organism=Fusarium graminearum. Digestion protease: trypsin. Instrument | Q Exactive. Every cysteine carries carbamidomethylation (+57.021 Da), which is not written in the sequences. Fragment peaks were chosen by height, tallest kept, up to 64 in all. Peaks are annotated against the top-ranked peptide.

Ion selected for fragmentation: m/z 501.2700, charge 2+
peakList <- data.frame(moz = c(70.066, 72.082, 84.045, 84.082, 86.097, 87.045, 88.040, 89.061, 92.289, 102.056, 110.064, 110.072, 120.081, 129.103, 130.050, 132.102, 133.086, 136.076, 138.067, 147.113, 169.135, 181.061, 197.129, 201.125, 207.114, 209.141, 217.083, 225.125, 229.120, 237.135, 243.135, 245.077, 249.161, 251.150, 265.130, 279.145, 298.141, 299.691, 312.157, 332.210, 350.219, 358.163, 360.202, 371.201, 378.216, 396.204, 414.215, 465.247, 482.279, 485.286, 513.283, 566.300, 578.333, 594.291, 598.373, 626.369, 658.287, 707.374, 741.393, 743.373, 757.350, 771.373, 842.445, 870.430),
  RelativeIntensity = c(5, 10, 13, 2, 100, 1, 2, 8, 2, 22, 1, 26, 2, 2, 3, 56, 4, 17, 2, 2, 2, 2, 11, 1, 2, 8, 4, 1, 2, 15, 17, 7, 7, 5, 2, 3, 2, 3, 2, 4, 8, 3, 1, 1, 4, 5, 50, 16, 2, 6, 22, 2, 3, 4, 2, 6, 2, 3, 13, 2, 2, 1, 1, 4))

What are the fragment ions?
132.102: y1, 414.215: b3, 513.283: b4, 626.369: b5, 741.393: b6, 371.201: b6²⁺, 870.430: b7, 243.135: y2-H2O, 358.163: y3-H2O, 707.374: y6-H2O, 396.204: b3-H2O, 249.161: a2, 485.286: a4, 598.373: a5, 842.445: a7, 201.125: internal-LD-CO, 209.141: internal-HV-CO, 217.083: internal-DE-CO, 229.120: internal-LD, 237.135: internal-HV, 245.077: internal-DE, 251.150: internal-IH, 350.219: internal-IHV, 465.247: internal-HVLD, 72.082: V immonium, 84.045: E-H2O immonium, 86.097: L/I immonium, 88.040: D immonium, 102.056: E immonium, 110.072: H immonium, 136.076: Y immonium

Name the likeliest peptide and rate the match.
YIHVLDEL, 0.95

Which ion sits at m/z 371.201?
The peak at m/z 371.201 comes from b6²⁺, that is, the first 6 residues (YIHVLD), charge 2+.

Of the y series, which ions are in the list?
y1.

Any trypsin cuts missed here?
It has none.

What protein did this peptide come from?
Protein-lysine N-methyltransferase EFM5 (EFM5, A0A9N8RAT5, Gibberella zeae), residues 370 to 377.